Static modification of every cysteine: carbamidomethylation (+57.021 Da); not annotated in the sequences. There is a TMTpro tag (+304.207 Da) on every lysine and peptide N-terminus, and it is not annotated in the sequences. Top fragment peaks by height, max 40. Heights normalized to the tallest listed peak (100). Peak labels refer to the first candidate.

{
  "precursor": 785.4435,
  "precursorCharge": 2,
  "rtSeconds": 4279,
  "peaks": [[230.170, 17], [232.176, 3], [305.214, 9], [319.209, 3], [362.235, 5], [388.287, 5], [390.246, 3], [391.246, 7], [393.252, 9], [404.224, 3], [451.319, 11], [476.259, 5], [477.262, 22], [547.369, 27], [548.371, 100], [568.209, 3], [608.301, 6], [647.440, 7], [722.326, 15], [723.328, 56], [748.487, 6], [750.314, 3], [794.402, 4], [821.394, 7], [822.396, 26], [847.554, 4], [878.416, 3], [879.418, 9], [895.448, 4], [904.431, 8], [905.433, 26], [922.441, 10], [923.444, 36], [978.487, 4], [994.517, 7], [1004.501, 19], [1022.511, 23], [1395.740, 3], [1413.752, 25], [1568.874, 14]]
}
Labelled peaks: 451.319 [y1]; 548.371 [y2]; 647.440 [y3]; 748.487 [y4]; 847.554 [y5]; 362.235 [b1]; 477.262 [b2]; 608.301 [b3]; 723.328 [b4]; 822.396 [b5]; 923.444 [b6]; 1022.511 [b7]; 905.433 [b6-H2O]; 1004.501 [b7-H2O]; 794.402 [a5]; 895.448 [a6]; 994.517 [a7]; 305.214 [cleaved tag]
Hits:
- GDMDVTVPK | 0.99
Chemical formula: C56[13C]14H118N12[15N]4O21S
Monoisotopic mass: 1568.8729 Da
Precursor mass error: -0.3 ppm
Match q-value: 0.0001

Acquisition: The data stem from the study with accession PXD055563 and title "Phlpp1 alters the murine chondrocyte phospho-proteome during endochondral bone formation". Source organism: Mus musculus. Protein cleavage by trypsin. The mass spectrometer was Orbitrap Fusion Lumos.